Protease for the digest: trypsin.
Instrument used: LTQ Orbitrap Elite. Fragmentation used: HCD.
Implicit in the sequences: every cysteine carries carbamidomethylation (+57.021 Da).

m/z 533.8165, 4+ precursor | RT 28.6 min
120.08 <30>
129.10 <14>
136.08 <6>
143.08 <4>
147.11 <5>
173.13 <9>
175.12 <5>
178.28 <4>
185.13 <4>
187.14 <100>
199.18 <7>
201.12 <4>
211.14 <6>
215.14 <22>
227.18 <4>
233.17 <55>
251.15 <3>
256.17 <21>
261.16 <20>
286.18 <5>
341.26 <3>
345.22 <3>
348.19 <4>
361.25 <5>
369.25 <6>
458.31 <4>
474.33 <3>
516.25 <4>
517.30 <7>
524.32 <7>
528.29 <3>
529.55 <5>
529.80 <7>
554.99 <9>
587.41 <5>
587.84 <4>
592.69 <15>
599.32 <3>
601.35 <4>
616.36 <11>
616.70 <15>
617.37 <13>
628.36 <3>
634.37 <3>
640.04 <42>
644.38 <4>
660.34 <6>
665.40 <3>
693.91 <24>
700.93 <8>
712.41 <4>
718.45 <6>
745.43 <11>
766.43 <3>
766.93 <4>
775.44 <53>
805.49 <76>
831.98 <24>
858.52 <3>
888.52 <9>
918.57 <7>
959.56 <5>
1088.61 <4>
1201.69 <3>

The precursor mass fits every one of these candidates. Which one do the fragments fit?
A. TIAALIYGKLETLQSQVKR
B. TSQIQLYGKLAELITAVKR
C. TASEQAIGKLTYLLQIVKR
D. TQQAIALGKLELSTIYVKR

The peptide is TIAALIYGKLETLQSQVKR (A). Matched b and y ion counts: 20 for A, 1 for B, 2 for C and 1 for D.

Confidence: 99%
Labelled peaks: y1 +R (175.12), y5 (617.37), y6 +Q (745.43), y7 +L (858.52), y8 +T (959.56), y9 +E (1088.61), y10 +L (1201.69), y10²⁺ (601.35), y11²⁺ +K (665.40), y12²⁺ +G (693.91), y13²⁺ +Y (775.44), y13³⁺ (517.30), y14²⁺ +I (831.98), y14³⁺ (554.99), y15²⁺ +L (888.52), y15³⁺ (592.69), y16³⁺ +A (616.36), y17³⁺ +A (640.04), b2 +TI (215.14), b3 +A (286.18), y13-H2O²⁺ (766.43), y13-NH3²⁺ (766.93), a2 (187.14), AA internal (143.08), IA internal (185.13), LI-CO internal (199.18), LI internal (227.18), IAA internal (256.17), IAAL internal (369.25), imm Y (136.08), y16³⁺ iso1 (616.70)
Apparently also in the isolation window: FLSMLLTLK (2+), giving y1 (147.11), b2 (261.16), b3 (348.19), y3 (361.25), y4 (474.33), y5 (587.41), y6 (718.45), y7 (805.49), y8 (918.57)